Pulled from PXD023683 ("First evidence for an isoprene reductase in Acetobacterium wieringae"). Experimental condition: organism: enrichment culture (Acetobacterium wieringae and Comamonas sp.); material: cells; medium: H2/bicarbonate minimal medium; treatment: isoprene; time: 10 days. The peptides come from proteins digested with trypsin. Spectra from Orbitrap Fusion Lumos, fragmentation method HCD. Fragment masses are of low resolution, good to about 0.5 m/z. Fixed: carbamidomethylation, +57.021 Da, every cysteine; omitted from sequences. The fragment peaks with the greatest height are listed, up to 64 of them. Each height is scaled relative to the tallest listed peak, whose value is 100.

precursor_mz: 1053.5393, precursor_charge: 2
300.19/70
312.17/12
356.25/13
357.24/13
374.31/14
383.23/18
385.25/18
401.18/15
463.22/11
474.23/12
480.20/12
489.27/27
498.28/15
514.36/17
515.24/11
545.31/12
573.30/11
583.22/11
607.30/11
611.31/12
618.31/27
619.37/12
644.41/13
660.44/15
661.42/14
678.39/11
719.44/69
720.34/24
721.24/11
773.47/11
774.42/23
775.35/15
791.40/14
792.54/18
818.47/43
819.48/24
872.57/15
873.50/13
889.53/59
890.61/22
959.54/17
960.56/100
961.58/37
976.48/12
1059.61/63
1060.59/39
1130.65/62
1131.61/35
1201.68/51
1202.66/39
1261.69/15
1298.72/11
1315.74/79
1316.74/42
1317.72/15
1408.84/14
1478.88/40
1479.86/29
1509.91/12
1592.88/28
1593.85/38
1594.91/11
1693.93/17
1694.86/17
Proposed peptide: LADLTNYNAAVAAVTEDQVK
Reliability: 99%
Could also be: n/a
Modifications: none
Monoisotopic mass: 2105.0641 Da
Error: -0.0 ppm
Neutral mass: 2105.064 Da
Order taken from the database: L1-D3, Q18-K20
Labelled peaks:
300.19/70 <b3>
312.17/12 <none>
356.25/13 <y3-H2O>
357.24/13 <y3-NH3>
374.31/14 <y3>
383.23/18 <none>
385.25/18 <a4>
401.18/15 <none>
463.22/11 <none>
474.23/12 <none>
480.20/12 <none>
489.27/27 <y4>
498.28/15 <none>
514.36/17 <b5>
515.24/11 <none>
545.31/12 <none>
573.30/11 <none>
583.22/11 <none>
607.30/11 <none>
611.31/12 <b6-NH3>
618.31/27 <y5>
619.37/12 <y5 isotope>
644.41/13 <none>
660.44/15 <none>
661.42/14 <none>
678.39/11 <none>
719.44/69 <y6>
720.34/24 <y6 isotope>
721.24/11 <none>
773.47/11 <b7-H2O>
774.42/23 <b7-NH3>
775.35/15 <b7-NH3 isotope>
791.40/14 <b7>
792.54/18 <none>
818.47/43 <y7>
819.48/24 <y7 isotope>
872.57/15 <y8-NH3>
873.50/13 <none>
889.53/59 <y8>
890.61/22 <y8 isotope>
959.54/17 <b9-NH3>
960.56/100 <y9>
961.58/37 <y9 isotope>
976.48/12 <b9>
1059.61/63 <y10>
1060.59/39 <y10 isotope>
1130.65/62 <y11>
1131.61/35 <y11 isotope>
1201.68/51 <y12>
1202.66/39 <y12 isotope>
1261.69/15 <none>
1298.72/11 <y13-NH3>
1315.74/79 <y13>
1316.74/42 <y13 isotope>
1317.72/15 <none>
1408.84/14 <none>
1478.88/40 <y14>
1479.86/29 <y14 isotope>
1509.91/12 <none>
1592.88/28 <y15>
1593.85/38 <none>
1594.91/11 <none>
1693.93/17 <y16>
1694.86/17 <y16 isotope>